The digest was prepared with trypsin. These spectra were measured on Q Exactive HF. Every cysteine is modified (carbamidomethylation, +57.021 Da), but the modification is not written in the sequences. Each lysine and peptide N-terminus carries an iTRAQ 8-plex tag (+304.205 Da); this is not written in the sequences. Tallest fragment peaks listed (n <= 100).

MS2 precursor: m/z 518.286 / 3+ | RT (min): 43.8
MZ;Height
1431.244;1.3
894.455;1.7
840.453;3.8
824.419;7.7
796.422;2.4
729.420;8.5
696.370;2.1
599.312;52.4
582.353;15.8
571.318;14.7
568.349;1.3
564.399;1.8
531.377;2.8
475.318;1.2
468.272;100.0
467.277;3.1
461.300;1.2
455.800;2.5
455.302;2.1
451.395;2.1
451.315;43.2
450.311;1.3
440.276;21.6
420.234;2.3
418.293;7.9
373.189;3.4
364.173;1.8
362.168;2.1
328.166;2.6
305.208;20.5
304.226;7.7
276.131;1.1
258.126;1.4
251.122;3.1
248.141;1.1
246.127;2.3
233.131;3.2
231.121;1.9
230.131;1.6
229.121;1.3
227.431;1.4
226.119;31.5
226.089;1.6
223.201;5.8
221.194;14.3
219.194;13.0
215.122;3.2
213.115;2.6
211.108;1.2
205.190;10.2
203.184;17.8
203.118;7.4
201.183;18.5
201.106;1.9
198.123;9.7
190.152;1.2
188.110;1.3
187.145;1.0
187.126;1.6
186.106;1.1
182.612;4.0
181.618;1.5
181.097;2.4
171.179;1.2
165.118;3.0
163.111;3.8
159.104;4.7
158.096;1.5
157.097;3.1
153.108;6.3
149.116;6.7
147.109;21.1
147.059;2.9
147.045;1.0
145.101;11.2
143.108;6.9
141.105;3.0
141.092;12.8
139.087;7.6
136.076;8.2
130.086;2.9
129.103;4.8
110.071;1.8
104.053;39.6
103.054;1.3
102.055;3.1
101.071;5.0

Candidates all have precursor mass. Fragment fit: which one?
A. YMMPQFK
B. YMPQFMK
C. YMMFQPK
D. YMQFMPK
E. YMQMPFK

Final answer: B, YMPQFMK. b and y ions with a match: 3 for A, 7 for B, 3 for C, 3 for D and 3 for E.

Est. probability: 98%
Explained peaks:
m/z 451.315: y1
m/z 582.353: y2
m/z 729.420: y3
m/z 468.272: b1
m/z 599.312: b2
m/z 696.370: b3
m/z 824.419: b4
m/z 840.453: y4-NH3
m/z 440.276: a1
m/z 571.318: a2
m/z 796.422: a4
m/z 198.123: internal-PQ-CO
m/z 226.119: internal-PQ
m/z 276.131: internal-QF
m/z 101.071: immonium Q
m/z 104.053: immonium M
m/z 136.076: immonium Y
m/z 305.208: cleaved tag